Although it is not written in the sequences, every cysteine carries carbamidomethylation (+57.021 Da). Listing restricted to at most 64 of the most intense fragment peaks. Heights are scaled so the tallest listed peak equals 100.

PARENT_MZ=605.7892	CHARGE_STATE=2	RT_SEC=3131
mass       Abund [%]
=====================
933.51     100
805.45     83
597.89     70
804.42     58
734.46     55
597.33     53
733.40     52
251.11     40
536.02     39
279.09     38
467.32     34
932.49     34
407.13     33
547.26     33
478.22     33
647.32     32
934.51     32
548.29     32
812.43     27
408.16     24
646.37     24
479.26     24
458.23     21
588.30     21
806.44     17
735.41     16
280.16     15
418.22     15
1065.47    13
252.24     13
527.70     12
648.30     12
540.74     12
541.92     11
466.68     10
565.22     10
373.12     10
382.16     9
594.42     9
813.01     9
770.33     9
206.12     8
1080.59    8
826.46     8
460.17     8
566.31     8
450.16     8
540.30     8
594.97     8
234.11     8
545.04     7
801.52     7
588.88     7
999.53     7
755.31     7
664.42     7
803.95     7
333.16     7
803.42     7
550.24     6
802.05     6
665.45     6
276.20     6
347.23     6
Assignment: MFQASVEEAAK (prob. 99%)
Matched intensity: 34%
From protein: Fimbrin (AB1Y20_003342, A0AB34JAL3)
Organism: Prymnesium parvum
Precursor neutral mass: 1209.564 Da
Order not fixed by the main ion series: E8-K11
Interpreted peaks:
mz,ion
251.11,a2
279.09,b2
407.13,b3
418.22,y4
450.16,a4
460.17,b4-H2O
466.68,y9²⁺
478.22,b4
540.74,y10²⁺
547.26,y5
565.22,b5
646.37,y6
647.32,b6-NH3
648.30,b6-NH3 M+1
664.42,b6
733.40,y7
804.42,y8
932.49,y9

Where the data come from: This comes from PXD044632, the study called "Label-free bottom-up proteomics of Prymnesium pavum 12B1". organism=Prymnesium parvum. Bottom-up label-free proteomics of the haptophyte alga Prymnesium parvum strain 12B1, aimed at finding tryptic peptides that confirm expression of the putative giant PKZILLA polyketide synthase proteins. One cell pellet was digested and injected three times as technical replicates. Experimental condition: strain: 12B1; material: lyophilized cell pellet; extract: tryptic peptides (urea/SDS lysate). Protease for the digest: trypsin. Fragmentation: CID; instrument: Orbitrap Fusion. The fragment scans are low resolution (about ±0.5 m/z).